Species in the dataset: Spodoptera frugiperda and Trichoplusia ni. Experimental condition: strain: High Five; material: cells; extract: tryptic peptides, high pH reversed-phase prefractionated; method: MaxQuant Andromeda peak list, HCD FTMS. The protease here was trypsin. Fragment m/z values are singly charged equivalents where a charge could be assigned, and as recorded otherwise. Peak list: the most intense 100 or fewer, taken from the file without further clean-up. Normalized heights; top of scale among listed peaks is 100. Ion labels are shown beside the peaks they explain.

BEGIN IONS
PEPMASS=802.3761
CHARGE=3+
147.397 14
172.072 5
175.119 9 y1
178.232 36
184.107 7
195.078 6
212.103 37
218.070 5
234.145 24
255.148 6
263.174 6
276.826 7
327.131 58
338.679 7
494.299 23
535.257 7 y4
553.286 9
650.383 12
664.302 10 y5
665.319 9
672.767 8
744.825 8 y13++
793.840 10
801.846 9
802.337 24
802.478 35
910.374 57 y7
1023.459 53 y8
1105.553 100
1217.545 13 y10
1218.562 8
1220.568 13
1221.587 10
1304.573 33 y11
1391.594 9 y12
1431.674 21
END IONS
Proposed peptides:
  YLSPSVRNPSSGHIMDESSWR: 90%
Modified residues: none | Theoretical neutral mass: 2404.1230 Da | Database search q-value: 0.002 | Neutral mass: 2404.106 Da | Peptide ends: one end was not made by the enzyme